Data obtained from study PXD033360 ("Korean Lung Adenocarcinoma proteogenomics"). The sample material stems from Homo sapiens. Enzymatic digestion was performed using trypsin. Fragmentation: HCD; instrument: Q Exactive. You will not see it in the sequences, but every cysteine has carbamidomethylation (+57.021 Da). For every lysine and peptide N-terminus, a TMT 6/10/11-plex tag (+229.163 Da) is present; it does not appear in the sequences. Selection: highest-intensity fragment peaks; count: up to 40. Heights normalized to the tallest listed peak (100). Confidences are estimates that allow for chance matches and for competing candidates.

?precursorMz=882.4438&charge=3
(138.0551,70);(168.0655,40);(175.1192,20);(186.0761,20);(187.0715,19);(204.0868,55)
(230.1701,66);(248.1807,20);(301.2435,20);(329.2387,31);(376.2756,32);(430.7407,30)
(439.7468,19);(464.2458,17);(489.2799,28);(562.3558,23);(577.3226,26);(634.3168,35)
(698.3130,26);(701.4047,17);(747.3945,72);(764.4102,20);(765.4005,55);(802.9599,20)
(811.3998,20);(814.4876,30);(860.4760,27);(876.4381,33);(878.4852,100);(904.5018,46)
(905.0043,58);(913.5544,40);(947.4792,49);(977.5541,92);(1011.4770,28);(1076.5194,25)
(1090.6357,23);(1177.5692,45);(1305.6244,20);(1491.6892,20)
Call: M(ox)TVSTLVLGEGATEAEISM(ox)TSTR (confidence 0.90)
PTMs: oxidation on M1 and oxidation on M19; Calculated mass: 2644.3138 Da; Precursor mass error: -1.6 ppm; Explained intensity: 61%; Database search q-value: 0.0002; Organism: Homo sapiens; Precursor neutral mass: 2644.310 Da
Peak assignments: y1 at 175.1192 | tag ion at 230.1701 | y4 at 464.2458 | b3 at 577.3226 | y6-CH4SO at 634.3168 | y6 at 698.3130 | b5-CH4SO at 701.4047 | b5-H2O at 747.3945 | b5 at 765.4005 | y7 at 811.3998 | b6-CH4SO at 814.4876 | b6-H2O at 860.4760 | precursor-H2O^3 at 876.4381 | b6 at 878.4852 | b7-CH4SO at 913.5544 | y9-CH4SO at 947.4792 | b7 at 977.5541 | y9 at 1011.4770 | y10-CH4SO at 1076.5194 | b8 at 1090.6357 | y11-CH4SO at 1177.5692 | y13-CH4SO at 1305.6244 | y15-CH4SO at 1491.6892